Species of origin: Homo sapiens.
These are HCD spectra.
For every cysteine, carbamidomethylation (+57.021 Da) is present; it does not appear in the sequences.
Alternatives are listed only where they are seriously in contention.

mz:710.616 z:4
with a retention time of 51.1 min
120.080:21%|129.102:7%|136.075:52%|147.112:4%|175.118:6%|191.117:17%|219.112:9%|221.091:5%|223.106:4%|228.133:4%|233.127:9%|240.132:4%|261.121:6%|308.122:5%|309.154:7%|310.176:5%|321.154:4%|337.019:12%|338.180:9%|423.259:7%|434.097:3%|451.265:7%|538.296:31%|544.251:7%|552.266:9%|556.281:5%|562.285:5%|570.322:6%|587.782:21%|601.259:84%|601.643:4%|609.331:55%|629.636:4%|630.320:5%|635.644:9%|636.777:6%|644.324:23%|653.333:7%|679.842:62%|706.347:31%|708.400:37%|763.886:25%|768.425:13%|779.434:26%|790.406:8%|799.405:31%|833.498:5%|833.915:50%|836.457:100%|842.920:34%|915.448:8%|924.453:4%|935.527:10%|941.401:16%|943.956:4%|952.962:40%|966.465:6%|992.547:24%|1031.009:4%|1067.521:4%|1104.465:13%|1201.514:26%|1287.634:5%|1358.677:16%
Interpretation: RVYTADPYHALAPAASYGVGAVASLYR
Estimated probability: 99%
Other contenders: -
Modified residues: none; Molecular formula: C130H195N35O37; Monoisotopic mass: 2838.4453 Da; Matched intensity: 75%; Bond coverage: 19 of 26; Neutral mass: 2838.435 Da; Residues whose order the peaks leave open: R1-D6, P7-Y8, P13-A14
Assignments: 120.080 [b2-NH3++] | 136.075 [immonium Y] | 175.118 [y1] | 221.091 [YG internal] | 228.133 [VGA internal] | 233.127 [PY-CO internal] | 240.132 [APA internal] | 261.121 [PY internal] | 308.122 [SYG internal] | 321.154 [y2-NH3] | 338.180 [y2] | 451.265 [y3] | 538.296 [y4] | 552.266 [b9++] | 562.285 [b16+++] | 587.782 [b10++] | 609.331 [y5] | 635.644 [b18+++] | 644.324 [b11++] | 653.333 [PYHALA internal] | 679.842 [b12++] | 706.347 [b6] | 708.400 [y6] | 763.886 [b14++] | 779.434 [y7] | 790.406 [b15-H2O++] | 799.405 [b15++] | 833.915 [b16-H2O++] | 836.457 [y8] | 842.920 [b16++] | 915.448 [b17-H2O++] | 924.453 [b17++] | 935.527 [y9] | 943.956 [b18-H2O++] | 952.962 [b18++] | 966.465 [b8] | 992.547 [y10] | 1031.009 [b20++] | 1287.634 [b11] | 1358.677 [b12]